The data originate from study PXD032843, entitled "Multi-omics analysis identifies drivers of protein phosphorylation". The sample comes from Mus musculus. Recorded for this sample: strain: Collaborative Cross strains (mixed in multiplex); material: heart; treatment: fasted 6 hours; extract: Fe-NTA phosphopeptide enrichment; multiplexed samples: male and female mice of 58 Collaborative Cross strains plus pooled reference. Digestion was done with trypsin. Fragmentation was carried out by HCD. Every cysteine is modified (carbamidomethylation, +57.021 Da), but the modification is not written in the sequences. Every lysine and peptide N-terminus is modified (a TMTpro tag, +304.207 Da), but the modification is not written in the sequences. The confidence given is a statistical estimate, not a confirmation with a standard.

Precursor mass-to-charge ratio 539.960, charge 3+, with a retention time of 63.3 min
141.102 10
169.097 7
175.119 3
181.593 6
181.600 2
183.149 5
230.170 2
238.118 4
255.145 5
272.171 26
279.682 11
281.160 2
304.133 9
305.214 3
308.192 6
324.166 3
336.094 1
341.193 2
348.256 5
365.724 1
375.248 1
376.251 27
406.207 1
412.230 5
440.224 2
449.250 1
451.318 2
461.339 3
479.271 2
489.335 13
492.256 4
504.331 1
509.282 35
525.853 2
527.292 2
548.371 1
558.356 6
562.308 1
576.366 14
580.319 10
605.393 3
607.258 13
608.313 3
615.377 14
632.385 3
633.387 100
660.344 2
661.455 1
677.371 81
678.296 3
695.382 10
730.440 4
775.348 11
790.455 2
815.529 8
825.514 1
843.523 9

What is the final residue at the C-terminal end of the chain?
R, arginine.

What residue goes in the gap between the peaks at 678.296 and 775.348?
Observed difference: 97.052. Matching residue: proline (P). Residue mass: 97.053.

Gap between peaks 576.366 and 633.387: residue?
The match is glycine (G): gap 57.021, residue mass 57.021.

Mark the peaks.
m/z 175.119: y1 +R
m/z 272.171: y2 +P
m/z 607.258: y5 +PAS(+79.97)
m/z 304.133: y5++
m/z 678.296: y6 +A
m/z 775.348: y7 +P
m/z 376.251: b1 +A
m/z 489.335: b2 +I
m/z 576.366: b3 +S
m/z 633.387: b4 +G
m/z 730.440: b5 +P
m/z 843.523: b6 +L
m/z 255.145: y2-NH3
m/z 341.193: y3-H3PO4
m/z 412.230: y4-H3PO4
m/z 509.282: y5-H3PO4
m/z 580.319: y6-H3PO4
m/z 677.371: y7-H3PO4
m/z 790.455: y8-H3PO4
m/z 558.356: b3-H2O
m/z 615.377: b4-H2O
m/z 825.514: b6-H2O
m/z 348.256: a1
m/z 461.339: a2
m/z 548.371: a3
m/z 605.393: a4
m/z 815.529: a6
m/z 141.102: int PA-CO
m/z 169.097: int PA
m/z 336.094: int PAS(+79.97)
m/z 305.214: whole tag

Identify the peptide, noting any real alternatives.
AISGPLPAPAS(+79.97)PR (confidence 99%)

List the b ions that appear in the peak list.
b1, b2, b3, b4, b5 and b6.